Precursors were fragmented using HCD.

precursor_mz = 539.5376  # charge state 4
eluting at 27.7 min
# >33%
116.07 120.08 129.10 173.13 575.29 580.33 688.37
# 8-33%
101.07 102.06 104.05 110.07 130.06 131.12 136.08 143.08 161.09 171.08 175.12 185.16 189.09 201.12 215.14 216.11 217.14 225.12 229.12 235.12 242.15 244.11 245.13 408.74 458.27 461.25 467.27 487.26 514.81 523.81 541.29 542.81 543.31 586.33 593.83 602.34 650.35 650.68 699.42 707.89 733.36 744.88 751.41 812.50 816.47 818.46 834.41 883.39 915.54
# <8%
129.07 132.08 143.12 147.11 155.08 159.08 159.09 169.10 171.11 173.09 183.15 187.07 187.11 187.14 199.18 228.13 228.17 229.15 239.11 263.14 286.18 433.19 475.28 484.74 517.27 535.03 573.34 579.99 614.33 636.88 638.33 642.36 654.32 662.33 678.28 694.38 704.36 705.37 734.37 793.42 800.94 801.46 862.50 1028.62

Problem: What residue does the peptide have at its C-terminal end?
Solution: R (arginine).

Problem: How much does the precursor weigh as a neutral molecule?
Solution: 2154.121 Da; that is (m/z − 1.00728) times 4.

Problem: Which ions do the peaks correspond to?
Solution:
* 175.12 = y1 +R
* 461.25 = y4 +SQA
* 575.29 = y5 +N
* 688.37 = y6 +L
* 816.47 = y7 +K
* 408.74 = y7^2+
* 915.54 = y8 +V
* 458.27 = y8^2+
* 1028.62 = y9 +L
* 514.81 = y9^2+
* 580.33 = y10^2+ +M
* 636.88 = y11^2+ +L
* 694.38 = y12^2+ +D
* 751.41 = y13^2+ +N
* 800.94 = y14^2+ +V
* 579.99 = y15^3+ +H
* 189.09 = b2 +ST
* 654.32 = b6
* 883.39 = b8 +ND
* 734.37 = b13^2+
* 171.08 = b2-H2O
* 433.19 = b8-H2O^2+
* 161.09 = a2
* 535.03 = precursor-H2O^4+
* 101.07 = imm(Q)
* 104.05 = imm(M)
* 110.07 = imm(H)

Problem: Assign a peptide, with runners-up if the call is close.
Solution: STQTHVNDLMLVKLNSQAR [99%]

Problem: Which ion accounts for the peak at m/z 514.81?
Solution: At m/z 514.81 the ion is y9^2+, which denotes the last 9 residues (LVKLNSQAR), charge 2+.

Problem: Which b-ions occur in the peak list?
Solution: b2, b6, b8 and b13.